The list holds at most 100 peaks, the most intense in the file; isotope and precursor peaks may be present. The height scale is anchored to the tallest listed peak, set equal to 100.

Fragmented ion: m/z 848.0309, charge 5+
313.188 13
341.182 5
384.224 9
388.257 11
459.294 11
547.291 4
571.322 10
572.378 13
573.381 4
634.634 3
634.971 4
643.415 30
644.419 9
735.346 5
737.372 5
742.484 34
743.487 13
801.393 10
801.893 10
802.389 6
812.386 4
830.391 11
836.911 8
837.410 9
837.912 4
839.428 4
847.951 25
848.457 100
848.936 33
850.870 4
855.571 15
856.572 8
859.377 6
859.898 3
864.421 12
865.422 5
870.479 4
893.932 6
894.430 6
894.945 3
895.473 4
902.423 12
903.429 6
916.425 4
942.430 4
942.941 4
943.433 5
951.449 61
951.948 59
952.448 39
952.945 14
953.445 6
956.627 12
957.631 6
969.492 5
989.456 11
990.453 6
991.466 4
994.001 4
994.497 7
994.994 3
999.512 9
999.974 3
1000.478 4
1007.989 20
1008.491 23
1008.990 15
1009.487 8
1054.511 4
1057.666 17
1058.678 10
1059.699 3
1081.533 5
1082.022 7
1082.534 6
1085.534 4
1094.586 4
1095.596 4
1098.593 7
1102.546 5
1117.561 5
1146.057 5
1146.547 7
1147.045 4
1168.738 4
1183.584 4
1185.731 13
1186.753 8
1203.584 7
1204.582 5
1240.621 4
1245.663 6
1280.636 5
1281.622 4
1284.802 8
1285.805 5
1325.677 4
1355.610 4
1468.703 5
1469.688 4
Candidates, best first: {"AIQAYGMKPHDIFEANDLFENGNM(ox)TQVQTTLVALAGLAK": "99%"}
Molecular formula: C187H295N49O59S2
Explained intensity: 56%
Bond coverage: 22 of 38
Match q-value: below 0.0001
Source protein: Calponin-3 (CNN3, Q15417)
Observed mass: 4235.118 Da
Annotated peaks:
ion	m/z
b3	313.188
b4	384.224
y4	388.257
y5	459.294
b5	547.291
y6	572.378
y6 M+1	573.381
b17^3+	634.634
b17^3+ M+1	634.971
y7	643.415
y7 M+1	644.419
b7	735.346
y8	742.484
y8 M+1	743.487
b14^2+	801.393
b14^2+ M+1	801.893
b14^2+ M+2	802.389
b15^2+	836.911
b15^2+ M+1	837.410
b15^2+ M+2	837.912
y9	855.571
y9 M+1	856.572
b16^2+	893.932
b16^2+ M+1	894.430
b17-H2O^2+	942.430
b17^2+	951.449
b17^2+ M+1	951.948
b17^2+ M+2	952.448
b17^2+ M+3	952.945
y10	956.627
y10 M+1	957.631
b18^2+	1007.989
b18^2+ M+1	1008.491
b18^2+ M+2	1008.990
b18^2+ M+3	1009.487
y11	1057.666
y11 M+1	1058.678
b19^2+	1081.533
b20^2+	1146.057
y12	1185.731
y13	1284.802
y13 M+1	1285.805
b12	1325.677

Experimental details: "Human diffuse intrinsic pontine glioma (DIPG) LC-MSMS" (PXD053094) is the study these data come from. Organism(s): Homo sapiens. Sample conditions: material: anti-Flag immunoprecipitate from whole-cell lysate; extract: Flag affinity pull-down, SDS-PAGE gel bands. The protein sample was treated with trypsin for digestion. Fragment spectra were generated by HCD and measured on Q Exactive HF.